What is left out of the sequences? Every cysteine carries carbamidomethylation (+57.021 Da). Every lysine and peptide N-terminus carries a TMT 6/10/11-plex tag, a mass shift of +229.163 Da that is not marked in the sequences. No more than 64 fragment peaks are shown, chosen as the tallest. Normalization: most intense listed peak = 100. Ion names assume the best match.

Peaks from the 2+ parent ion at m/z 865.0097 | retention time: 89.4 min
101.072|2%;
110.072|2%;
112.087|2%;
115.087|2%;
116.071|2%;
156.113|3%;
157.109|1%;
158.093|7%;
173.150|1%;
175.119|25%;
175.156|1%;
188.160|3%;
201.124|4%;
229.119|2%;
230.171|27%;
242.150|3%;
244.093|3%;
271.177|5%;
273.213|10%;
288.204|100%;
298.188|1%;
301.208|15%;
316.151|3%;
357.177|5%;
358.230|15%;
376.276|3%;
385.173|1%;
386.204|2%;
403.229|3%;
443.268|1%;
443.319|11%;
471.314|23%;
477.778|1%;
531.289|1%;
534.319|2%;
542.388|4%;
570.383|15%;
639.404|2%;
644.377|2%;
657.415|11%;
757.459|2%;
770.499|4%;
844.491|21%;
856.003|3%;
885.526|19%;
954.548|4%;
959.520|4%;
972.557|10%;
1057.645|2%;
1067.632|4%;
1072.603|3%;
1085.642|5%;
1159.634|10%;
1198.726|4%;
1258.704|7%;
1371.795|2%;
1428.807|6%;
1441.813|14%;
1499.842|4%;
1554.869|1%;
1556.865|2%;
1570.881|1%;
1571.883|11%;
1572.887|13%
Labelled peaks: 101.07 -> imm Q | 112.09 -> imm R-NH3 | 157.11 -> y_1-H2O+ | 158.09 -> y_1-NH3+ | 175.12 -> y_1+ | 201.12 -> int SL | 229.12 -> int LD | 230.17 -> cleaved tag | 242.15 -> int LQ | 244.09 -> int QD | 271.18 -> y_2-NH3+ | 273.21 -> a_1+ | 288.20 -> y_2+ | 301.21 -> b_1+ | 316.15 -> int SLD | 357.18 -> int LQD | 358.23 -> b_2+ | 386.20 -> y_3-NH3+ | 403.23 -> y_3+ | 443.32 -> a_3+ | 471.31 -> b_3+ | 531.29 -> y_4+ | 542.39 -> a_4+ | 570.38 -> b_4+ | 639.40 -> b_5-H2O+ | 644.38 -> y_5+ | 657.42 -> b_5+ | 757.46 -> y_6+ | 770.50 -> b_6+ | 844.49 -> y_7+ | 856.00 -> parent-H2O++ | 885.53 -> b_7+ | 954.55 -> b_8-H2O+ | 959.52 -> y_8+ | 972.56 -> b_8+ | 1057.65 -> a_9+ | 1067.63 -> b_9-H2O+ | 1072.60 -> y_9+ | 1085.64 -> b_9+ | 1159.63 -> y_10+ | 1198.73 -> b_10+ | 1258.70 -> y_11+ | 1371.80 -> y_12+ | 1428.81 -> y_13+ | 1441.81 -> b_12+
Top candidate: AGLVSLDSILQDIR
Probability correct: 0.99
Also possible: nothing close
Modifications: only the fixed ones; Chemical formula: C73[13C]4H134N19[15N]O24; Intensity explained: 88%; Protein match: Formin like 1 (FMNL1, A0A669BVR3); Residues: 796-809; Protein's organism: Oreochromis niloticus; Stretches of unproven order: none

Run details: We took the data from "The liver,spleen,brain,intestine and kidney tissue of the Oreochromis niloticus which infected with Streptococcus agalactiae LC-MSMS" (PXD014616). Sampled organism(s): Oreochromis niloticus niloticus. The sample: fraction: 5. The protease used was trypsin. The spectra come from Q Exactive, and fragmentation was by HCD.